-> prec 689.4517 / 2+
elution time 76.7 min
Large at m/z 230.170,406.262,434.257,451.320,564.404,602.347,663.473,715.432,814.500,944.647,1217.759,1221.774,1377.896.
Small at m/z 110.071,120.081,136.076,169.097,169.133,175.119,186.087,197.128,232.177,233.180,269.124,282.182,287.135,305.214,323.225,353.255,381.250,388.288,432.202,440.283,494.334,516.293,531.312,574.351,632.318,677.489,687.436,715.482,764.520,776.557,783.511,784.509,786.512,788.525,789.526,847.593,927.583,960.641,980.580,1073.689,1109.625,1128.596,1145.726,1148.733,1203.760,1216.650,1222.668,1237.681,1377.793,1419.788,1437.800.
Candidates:
1. [TMTpro]-EPALVLK[TMTpro] - 0.99
Modifications: a TMTpro tag on the N-terminus and a TMTpro tag on K7
Elemental formula: C52[13C]14H114N10[15N]4O16
Monoisotopic mass: 1376.8888 Da
Mass error: +0.0 ppm
Backbone bonds with an ion: 6 of 6
Peak assignments: precursor = 1377.896; b1 = 434.257; y6 = 944.647; y1 = 451.320; y2 = 564.404; b5 = 814.500; b4 = 715.432; y3 = 663.473; b3 = 602.347; a1 = 406.262; b6 = 927.583; tag ion = 305.214; y4 = 776.557; int PAL = 282.182; int PALV = 381.250; a4 = 687.436; int PA = 169.097; y5 = 847.593; a3 = 574.351; b2 = 531.312; int PALVL = 494.334

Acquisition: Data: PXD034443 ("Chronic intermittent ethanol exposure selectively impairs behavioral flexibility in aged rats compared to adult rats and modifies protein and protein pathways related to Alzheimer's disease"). The sample was obtained from Rattus norvegicus. Sample conditions: material: hippocampus; time: young adult (8 weeks old at start); tmt mix: ethanol gavage and water gavage rats; fraction: 7. Digested with trypsin. What were the spectra measured on? Q Exactive HF.